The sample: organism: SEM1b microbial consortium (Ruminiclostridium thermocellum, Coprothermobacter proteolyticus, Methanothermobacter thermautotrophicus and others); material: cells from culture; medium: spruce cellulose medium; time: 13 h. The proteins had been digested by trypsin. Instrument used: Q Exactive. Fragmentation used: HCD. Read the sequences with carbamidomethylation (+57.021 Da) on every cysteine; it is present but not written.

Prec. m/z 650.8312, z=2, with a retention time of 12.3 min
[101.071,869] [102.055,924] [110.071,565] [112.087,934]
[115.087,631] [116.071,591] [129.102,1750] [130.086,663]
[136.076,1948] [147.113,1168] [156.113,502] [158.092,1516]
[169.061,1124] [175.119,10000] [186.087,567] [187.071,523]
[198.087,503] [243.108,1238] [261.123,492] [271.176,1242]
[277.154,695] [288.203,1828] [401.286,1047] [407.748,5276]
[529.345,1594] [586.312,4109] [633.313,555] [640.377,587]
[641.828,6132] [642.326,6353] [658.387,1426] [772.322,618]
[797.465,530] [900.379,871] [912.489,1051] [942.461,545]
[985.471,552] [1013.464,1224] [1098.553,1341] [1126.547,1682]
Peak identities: 101.071 (immonium Q) | 102.055 (a1) | 112.087 (immonium R-NH3) | 158.092 (y1-NH3) | 169.061 (b2-H2O) | 175.119 (y1) | 186.087 (GQ internal) | 187.071 (b2) | 243.108 (GGQ internal) | 271.176 (y2-NH3) | 288.203 (y2) | 401.286 (y3) | 407.748 (y6++) | 529.345 (y4) | 586.312 (y10++) | 640.377 (y5-H2O) | 641.828 (prec-H2O++) | 642.326 (prec-NH3++) | 658.387 (y5) | 772.322 (b7) | 797.465 (y6-NH3) | 900.379 (b8) | 912.489 (y7-NH3) | 985.471 (a9) | 1013.464 (b9) | 1098.553 (a10) | 1126.547 (b10)
Proposed sequence: EGGQDREQLLR, 99%
Mods: none; Molecular formula: C52H89N19O20; Backbone bonds with an ion: 8 of 10; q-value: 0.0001; Protein: Basic membrane protein family protein (COPRO5265_0859, B5Y8V0); Residues: 92-102; Organism: Coprothermobacter proteolyticus; Neutral mass: 1299.648 Da